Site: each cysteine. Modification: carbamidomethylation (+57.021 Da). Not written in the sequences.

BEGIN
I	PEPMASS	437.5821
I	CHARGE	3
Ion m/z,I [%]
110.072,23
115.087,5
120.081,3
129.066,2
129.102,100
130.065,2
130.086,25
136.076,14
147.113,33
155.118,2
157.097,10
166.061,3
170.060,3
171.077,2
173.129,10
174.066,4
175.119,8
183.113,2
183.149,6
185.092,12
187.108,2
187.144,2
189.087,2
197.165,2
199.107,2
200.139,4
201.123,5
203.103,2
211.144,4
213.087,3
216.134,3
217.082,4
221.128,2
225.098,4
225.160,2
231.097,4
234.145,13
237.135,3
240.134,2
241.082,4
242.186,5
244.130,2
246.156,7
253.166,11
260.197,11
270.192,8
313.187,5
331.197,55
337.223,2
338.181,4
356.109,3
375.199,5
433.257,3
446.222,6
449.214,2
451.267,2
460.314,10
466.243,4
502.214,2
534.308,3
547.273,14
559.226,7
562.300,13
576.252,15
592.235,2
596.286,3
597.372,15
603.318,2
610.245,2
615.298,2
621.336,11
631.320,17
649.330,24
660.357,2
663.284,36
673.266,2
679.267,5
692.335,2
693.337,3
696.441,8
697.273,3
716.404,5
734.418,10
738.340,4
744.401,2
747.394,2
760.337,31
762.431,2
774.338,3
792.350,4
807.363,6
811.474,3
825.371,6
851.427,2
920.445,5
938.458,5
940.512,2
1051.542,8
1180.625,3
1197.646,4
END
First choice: LKEEDVHSILK (99%)
Modified residues: none | Theoretical neutral mass: 1309.7242 Da | Mass error: +0.2 ppm | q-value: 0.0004
Assigned peaks: 110.072: immonium H; 129.102: y1-H2O; 130.086: y1-NH3; 147.113: y1; 187.144: y3 2+; 225.160: b2-NH3; 242.186: b2; 260.197: y2; 338.181: int HSI; 451.267: int HSIL; 460.314: y4; 502.214: int KEED; 597.372: y5; 615.298: b5; 696.441: y6; 811.474: y7; 851.427: b7; 920.445: b8-H2O; 938.458: b8; 940.512: y8; 1051.542: b9; 1180.625: y10-NH3; 1197.646: y10

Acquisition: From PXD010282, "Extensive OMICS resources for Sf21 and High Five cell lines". Species in the dataset: Spodoptera frugiperda and Trichoplusia ni. Sample details: strain: Sf21; material: cells; extract: tryptic peptides, high pH reversed-phase prefractionated; method: MaxQuant Andromeda peak list, HCD FTMS. Proteins were cut into peptides with trypsin. Note that fragments of known charge are reported as if singly charged.